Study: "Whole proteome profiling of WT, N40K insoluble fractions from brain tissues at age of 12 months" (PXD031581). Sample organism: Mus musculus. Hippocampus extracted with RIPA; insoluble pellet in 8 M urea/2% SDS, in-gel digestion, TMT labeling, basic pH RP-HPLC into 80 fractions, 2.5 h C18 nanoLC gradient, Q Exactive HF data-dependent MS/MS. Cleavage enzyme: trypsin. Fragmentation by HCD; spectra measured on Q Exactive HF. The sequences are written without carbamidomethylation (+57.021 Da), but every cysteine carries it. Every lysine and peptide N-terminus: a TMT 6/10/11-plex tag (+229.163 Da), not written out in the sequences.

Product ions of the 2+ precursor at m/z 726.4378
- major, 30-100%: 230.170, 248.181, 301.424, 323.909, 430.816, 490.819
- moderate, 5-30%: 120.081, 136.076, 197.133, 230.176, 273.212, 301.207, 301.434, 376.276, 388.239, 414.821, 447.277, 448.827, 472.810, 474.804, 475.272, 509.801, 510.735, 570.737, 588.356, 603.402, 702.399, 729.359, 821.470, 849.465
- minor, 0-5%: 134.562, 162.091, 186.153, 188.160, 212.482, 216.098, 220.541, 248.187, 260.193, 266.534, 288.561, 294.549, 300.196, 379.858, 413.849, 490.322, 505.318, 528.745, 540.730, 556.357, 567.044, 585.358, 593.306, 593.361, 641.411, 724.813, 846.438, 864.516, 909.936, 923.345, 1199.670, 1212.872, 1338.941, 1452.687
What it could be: {"ASSLNFLNK": "firm"}
PTMs: only the fixed ones | Molecular formula: C60[13C]8H112N14[15N]2O18 | Calculated monoisotopic mass: 1450.8550 Da | Precursor mass error: +4.2 ppm | Cleavages seen: 8 of 8 | Source protein: Kinesin light chain 2 (Klc2, O88448) | Neutral mass: 1450.861 Da
Assignments: 376.276 y1, 490.322 y2, 603.402 y3, 864.516 y5, 301.207 b1, 388.239 b2, 475.272 b3, 588.356 b4, 702.399 b5, 849.465 b6, 273.212 a1, 447.277 a3, 821.470 a6, 120.081 immonium F, 230.170 tag ion